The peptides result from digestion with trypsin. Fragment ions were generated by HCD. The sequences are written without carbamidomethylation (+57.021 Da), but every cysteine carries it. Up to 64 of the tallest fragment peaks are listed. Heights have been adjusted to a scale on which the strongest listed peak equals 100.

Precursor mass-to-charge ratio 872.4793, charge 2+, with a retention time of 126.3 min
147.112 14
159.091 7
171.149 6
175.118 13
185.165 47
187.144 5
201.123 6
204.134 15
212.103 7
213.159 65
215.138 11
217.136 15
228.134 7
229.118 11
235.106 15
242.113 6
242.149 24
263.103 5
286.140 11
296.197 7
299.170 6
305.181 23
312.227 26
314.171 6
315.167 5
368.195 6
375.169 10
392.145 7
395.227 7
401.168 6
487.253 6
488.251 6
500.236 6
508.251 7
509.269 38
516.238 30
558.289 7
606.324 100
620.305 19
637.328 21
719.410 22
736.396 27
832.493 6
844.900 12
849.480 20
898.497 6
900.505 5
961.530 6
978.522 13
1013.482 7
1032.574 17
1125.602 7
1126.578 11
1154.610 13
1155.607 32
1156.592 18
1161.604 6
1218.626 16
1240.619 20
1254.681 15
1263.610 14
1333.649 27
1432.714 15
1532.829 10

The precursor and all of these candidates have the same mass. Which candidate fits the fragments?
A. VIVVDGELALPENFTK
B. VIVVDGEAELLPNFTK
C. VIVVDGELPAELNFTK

VIVVDGEAELLPNFTK, candidate B. Ion types: b and y; matched: 10 for A, 14 for B and 10 for C.

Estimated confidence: confident
Peaks accounted for:
y1: 147.112
y3: 395.227
y4: 509.269
y5: 606.324
y6: 719.410
y7: 832.493
y8: 961.530
y9: 1032.574
y10: 1161.604
y11: 1218.626
y12: 1333.649
y13: 1432.714
b2: 213.159
b3: 312.227
a2: 185.165
internal PN: 212.103
internal VVD: 314.171
internal VDGE: 401.168